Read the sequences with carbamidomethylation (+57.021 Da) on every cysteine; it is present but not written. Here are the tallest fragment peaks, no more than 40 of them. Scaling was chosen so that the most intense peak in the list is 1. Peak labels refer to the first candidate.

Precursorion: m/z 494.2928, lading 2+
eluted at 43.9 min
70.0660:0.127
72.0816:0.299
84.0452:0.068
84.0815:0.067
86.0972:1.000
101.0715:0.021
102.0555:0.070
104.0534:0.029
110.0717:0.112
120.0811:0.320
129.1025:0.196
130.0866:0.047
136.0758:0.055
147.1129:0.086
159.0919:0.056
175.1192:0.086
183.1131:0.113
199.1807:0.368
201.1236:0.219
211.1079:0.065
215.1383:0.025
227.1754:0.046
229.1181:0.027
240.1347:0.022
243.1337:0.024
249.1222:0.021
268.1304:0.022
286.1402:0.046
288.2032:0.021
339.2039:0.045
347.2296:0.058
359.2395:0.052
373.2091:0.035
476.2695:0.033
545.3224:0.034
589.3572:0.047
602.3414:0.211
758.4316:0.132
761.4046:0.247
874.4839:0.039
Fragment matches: {"147.1129": "y1 +K", "347.2296": "y3 +SL", "476.2695": "y4 +E", "589.3572": "y5 +L", "761.4046": "y7 +GD", "874.4839": "y8 +I", "227.1754": "b2 +LI", "129.1025": "y1-H2O", "130.0866": "y1-NH3", "199.1807": "a2", "183.1131": "internal SL-H2O", "201.1236": "internal SL", "215.1383": "internal LE-CO", "243.1337": "internal LE", "84.0452": "immonium E-H2O", "84.0815": "immonium K-NH3", "86.0972": "immonium L/I", "102.0555": "immonium E"}
Proposed peptide: LIGDLESLK (confident, 99%)
Molecular formula: C44H78N10O15; Mass error: +6.3 ppm; Explained intensity: 60%; Cleavages seen: 6 of 8; Precursor neutral mass: 986.571 Da
Further peaks fit a co-eluting peptide: EVGVGWAIR, 2+, precursor 493.78. Ions: y1 175.1192, b2 229.1181, b3 286.1402, y2 288.2032, y3 359.2395, y4 545.3224, y5 602.3414, y7 758.4316

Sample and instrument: For digestion, trypsin was used. Fragmentation technique: HCD.